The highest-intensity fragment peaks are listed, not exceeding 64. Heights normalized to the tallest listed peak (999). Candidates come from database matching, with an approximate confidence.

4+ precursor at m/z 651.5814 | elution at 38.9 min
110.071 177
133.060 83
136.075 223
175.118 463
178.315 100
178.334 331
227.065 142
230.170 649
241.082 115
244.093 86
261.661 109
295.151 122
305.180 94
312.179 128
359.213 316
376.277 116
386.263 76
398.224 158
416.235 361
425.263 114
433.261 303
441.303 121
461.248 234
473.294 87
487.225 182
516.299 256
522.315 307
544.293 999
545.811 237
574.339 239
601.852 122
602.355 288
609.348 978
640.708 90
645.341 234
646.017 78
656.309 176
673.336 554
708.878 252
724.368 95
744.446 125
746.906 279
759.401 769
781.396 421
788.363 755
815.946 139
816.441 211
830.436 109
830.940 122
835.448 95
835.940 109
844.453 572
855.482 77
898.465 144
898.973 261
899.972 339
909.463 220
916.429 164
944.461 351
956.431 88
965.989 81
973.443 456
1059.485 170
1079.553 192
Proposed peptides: {"(tmt)-EGQEDQGLTK(tmt)DYGN(deam)SPLHR": "99%"}
Molecular formula: C105[13C]8H177N29[15N]2O39
Precursor error: -2.5 ppm
Bond coverage: 18 of 18
From protein: Polypyrimidine tract-binding protein 1 (PTBP1, P26599)
Organism: Homo sapiens
Observed mass: 2602.296 Da
Order not fixed by the main ion series: none
Fragment assignments: 175.118: y1 +R, 312.179: y2 +H, 425.263: y3 +L, 522.315: y4 +P, 261.661: y4(2+), 609.348: y5 +S, 305.180: y5(2+), 724.368: y6 +N(deam), 781.396: y7 +G, 944.461: y8 +Y, 1059.485: y9 +D, 708.878: y10(2+) +K(tmt), 759.401: y11(2+) +T, 815.946: y12(2+) +L, 844.453: y13(2+) +G, 965.989: y15(2+) +DQ, 359.213: b1 +(tmt)-E, 416.235: b2 +G, 544.293: b3 +Q, 673.336: b4 +E, 788.363: b5 +D, 916.429: b6 +Q, 973.443: b7 +G, 830.436: b11(2+), 295.151: y2-17, 835.448: y13-18(2+), 835.940: y13-17(2+), 899.972: y14-17(2+), 398.224: b2-18, 656.309: b4-17, 516.299: a3, 645.341: a4, 244.093: int DQ, 473.294: int K(tmt)D, 574.339: int TK(tmt)D, 110.071: imm H, 136.075: imm Y, 230.170: intact tag, 816.441: y12(2+) isotope, 830.940: b11(2+) isotope

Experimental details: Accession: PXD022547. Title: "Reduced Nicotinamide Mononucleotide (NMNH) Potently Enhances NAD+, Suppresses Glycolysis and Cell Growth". Species sampled: Homo sapiens. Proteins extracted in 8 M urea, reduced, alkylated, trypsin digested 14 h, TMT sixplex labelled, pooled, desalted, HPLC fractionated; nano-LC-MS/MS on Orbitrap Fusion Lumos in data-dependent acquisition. Sample conditions: material: cultured cells. The peptides come from proteins digested with trypsin. Fragmentation: HCD; instrument: Orbitrap Fusion Lumos.